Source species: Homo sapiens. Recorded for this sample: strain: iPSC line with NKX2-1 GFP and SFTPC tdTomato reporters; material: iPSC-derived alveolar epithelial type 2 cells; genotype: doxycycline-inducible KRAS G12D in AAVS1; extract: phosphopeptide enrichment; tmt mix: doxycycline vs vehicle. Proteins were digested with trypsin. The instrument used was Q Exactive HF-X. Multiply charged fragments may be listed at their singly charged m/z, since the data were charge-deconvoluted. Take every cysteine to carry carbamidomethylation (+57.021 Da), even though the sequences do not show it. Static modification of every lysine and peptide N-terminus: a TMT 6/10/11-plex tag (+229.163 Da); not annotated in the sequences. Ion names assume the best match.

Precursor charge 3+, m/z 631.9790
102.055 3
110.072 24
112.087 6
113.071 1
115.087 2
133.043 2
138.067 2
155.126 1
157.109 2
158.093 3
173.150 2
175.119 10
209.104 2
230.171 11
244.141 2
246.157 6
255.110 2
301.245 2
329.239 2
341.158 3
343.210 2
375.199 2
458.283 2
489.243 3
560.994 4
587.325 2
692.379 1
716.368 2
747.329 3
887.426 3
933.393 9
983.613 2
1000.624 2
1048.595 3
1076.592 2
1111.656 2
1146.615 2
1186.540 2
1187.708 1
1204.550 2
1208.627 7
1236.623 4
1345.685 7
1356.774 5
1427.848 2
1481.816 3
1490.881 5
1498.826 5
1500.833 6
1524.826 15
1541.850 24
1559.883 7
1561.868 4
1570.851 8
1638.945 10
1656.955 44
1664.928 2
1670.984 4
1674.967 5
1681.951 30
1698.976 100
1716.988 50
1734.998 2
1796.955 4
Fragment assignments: imm. E (102.055), imm. R-NH3 (112.087), y1-H2O (157.109), y1-NH3 (158.093), y1 (175.119), intact tag (230.171), y2-H3PO4 (244.141), a1 (301.245), b1 (329.239), y3-H3PO4 (343.210), b2 (458.283), b3 (587.325), b4 (716.368)
Match: VEEEKRGS(+79.97)VS(+79.97)R
Chance of being right: 0.90
Chemical formula: C67[13C]8H132N20[15N]2O30P2
Calculated mass: 1892.9164 Da
Error: -0.7 ppm
Intensity explained: 10%
Cleavages seen: 5 of 10
Observed mass: 1892.915 Da